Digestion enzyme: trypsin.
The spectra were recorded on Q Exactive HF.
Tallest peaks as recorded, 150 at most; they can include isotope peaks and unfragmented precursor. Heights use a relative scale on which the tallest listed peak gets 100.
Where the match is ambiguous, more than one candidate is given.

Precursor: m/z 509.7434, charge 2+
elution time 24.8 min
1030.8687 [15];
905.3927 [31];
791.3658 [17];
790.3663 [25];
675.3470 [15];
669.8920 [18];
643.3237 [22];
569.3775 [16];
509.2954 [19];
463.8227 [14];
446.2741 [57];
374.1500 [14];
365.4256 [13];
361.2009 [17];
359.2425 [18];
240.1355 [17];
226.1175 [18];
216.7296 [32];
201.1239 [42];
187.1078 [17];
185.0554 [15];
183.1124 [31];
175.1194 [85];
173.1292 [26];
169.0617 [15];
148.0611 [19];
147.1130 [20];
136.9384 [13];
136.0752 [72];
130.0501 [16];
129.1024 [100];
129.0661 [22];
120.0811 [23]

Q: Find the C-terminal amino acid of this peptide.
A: Arginine (R).

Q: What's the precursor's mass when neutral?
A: Mass (neutral) 1017.472 Da, computed as (m/z − 1.00728) × 2.

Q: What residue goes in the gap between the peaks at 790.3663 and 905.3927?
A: The gap equals 115.0264 and corresponds to aspartate (D), which has a residue mass of 115.0269.

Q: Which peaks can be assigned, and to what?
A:
* 175.1194 = y1
* 359.2425 = y3
* 446.2741 = y4
* 675.3470 = y6
* 790.3663 = y7
* 905.3927 = y8
* 201.1239 = a2
* 791.3658 = y7+i

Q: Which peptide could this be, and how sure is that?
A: LDDNDSALR
Estimated confidence: near certain, 99%

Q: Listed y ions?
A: y1, y3, y4, y6, y7 and y8.

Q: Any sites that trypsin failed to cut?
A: None were missed.